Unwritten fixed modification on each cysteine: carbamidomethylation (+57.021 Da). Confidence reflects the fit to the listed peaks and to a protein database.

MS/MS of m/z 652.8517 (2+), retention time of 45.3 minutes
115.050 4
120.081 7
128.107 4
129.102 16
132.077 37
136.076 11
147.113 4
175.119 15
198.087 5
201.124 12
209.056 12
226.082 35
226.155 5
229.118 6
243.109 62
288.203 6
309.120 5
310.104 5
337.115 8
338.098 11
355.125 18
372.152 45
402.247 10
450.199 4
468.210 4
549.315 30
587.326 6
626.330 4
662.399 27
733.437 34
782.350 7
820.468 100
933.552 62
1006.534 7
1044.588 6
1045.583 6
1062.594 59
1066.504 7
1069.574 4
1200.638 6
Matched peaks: [(175.12, "y1+ +R"), (288.20, "y2+ +I"), (402.25, "y3+ +N"), (549.32, "y4+ +F"), (662.40, "y5+ +L"), (733.44, "y6+ +A"), (820.47, "y7+ +S"), (933.55, "y8+ +L"), (1062.59, "y9+ +E"), (243.11, "b2+ +NQ"), (372.15, "b3+ +E"), (1044.59, "y9-H2O+"), (226.08, "b2-NH3+"), (355.13, "b3-NH3+"), (468.21, "b4-NH3+"), (201.12, "int(LS)"), (120.08, "imm(F)"), (1045.58, "y9-H2O+ M+1")]
Candidates, best first:
  NQELSALFNIR | 99%
Mass error: +0.3 ppm | Explained intensity: 75% | Backbone bonds with an ion: 9 of 10 | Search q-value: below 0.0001 | From protein: Thioredoxin (trxA, A0A2G8I7N2) | Residues: 115-125 | Organism: Prevotella intermedia | Neutral mass: 1303.689 Da | Stretches of unproven order: N1-Q2

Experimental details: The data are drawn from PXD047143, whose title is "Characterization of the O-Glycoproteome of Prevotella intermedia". Species: Prevotella intermedia ATCC 25611 = DSM 20706. Experimental condition: strain: ATCC 25611. Proteins were cut into peptides with trypsin. Measurements were performed with Orbitrap Fusion Lumos as the instrument.